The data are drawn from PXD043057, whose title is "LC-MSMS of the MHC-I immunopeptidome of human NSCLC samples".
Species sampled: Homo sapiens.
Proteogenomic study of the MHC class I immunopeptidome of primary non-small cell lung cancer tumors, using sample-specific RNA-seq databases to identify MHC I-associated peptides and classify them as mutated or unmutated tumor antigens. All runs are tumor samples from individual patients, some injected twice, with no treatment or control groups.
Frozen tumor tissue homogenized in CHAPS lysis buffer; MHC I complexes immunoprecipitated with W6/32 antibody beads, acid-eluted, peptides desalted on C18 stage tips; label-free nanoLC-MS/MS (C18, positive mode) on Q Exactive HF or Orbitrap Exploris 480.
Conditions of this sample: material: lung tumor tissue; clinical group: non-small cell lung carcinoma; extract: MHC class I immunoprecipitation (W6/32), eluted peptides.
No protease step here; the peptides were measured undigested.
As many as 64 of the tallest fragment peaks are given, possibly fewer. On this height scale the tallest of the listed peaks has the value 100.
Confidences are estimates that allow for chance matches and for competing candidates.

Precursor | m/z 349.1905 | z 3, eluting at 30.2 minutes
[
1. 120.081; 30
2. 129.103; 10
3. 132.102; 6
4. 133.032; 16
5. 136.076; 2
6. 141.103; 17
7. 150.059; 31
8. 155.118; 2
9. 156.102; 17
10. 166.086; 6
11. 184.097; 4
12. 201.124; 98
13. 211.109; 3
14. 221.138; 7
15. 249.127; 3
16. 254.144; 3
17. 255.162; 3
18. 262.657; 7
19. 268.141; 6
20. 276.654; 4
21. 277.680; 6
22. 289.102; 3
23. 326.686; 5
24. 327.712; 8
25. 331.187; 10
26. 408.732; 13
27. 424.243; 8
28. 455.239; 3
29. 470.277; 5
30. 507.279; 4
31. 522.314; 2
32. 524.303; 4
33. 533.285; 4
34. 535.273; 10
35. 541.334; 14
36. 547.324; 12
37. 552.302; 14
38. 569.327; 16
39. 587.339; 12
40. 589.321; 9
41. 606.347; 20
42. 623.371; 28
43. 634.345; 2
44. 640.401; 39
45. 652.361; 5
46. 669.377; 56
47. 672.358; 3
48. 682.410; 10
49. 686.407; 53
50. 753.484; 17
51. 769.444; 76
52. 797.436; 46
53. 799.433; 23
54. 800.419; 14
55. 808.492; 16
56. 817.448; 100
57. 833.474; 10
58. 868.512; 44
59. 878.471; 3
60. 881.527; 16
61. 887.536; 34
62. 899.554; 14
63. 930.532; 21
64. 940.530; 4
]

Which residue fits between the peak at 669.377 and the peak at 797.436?
Taking the difference yields 128.059, in agreement with glutamine (Q), residue mass 128.059.

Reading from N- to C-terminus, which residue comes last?
M, methionine.

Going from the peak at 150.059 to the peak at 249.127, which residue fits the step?
The residue matching the gap of 99.068 is valine (V), residue mass 99.068.

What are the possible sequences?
{"DIQRRQVM": "very strong"}

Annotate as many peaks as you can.
y1 (150.059), y2 (249.127), y4 (533.285), y6 (817.448), y7 (930.532), b5 (669.377), b6 (797.436), y5-NH3 (672.358), y6-NH3 (800.419), b2-H2O (211.109), a2 (201.124), a6 (769.444), int QRRQ (569.327)

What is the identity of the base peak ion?
Peak m/z 817.448 -> y6: the last 6 residues (QRRQVM), charge 1+.

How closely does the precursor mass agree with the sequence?
By calculation the m/z is 349.1906, which means an error of -0.2 ppm.

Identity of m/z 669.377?
mz=669.377; ion=b5; description=the first 5 residues (DIQRR), charge 1+

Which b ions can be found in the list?
b5 and b6.